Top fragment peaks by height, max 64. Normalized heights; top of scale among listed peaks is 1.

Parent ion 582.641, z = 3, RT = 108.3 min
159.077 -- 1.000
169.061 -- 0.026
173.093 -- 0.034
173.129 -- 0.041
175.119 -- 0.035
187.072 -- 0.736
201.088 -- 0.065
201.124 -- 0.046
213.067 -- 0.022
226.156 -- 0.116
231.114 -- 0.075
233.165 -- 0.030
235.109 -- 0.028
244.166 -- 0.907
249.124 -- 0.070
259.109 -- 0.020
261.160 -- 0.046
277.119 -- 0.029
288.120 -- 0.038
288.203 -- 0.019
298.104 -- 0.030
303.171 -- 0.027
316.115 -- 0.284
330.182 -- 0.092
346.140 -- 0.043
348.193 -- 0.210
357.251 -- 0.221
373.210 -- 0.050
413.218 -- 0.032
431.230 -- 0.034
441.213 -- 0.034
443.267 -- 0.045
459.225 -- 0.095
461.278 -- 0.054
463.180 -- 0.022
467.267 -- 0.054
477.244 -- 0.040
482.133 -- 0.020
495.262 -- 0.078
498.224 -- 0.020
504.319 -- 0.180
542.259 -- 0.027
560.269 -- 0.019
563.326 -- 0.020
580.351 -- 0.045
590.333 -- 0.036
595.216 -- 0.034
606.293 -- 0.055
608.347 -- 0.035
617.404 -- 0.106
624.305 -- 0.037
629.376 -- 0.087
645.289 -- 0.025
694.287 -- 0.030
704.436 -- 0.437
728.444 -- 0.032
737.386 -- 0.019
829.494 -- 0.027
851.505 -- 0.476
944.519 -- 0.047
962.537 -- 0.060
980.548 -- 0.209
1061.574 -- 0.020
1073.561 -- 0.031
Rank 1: QSSGSIIEDTVNNLIR
Confidence in the match: probable
Calculated mass: 1744.8955 Da; Intensity explained: 5%; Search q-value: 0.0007
Fragment matches: 175.119 = y1; 288.203 = y2; 629.376 = y5; 728.444 = y6; 829.494 = y7; 944.519 = y8; 1073.561 = y9; 560.269 = b6; 542.259 = b6-H2O

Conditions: The sample was prepared from Bombyx mori. The sample: material: whole animal; time: pupa, day 3 post-pupation; stage: pupa. The proteins had been digested by trypsin. Recorded with HCD fragmentation (instrument: Orbitrap Exploris 480).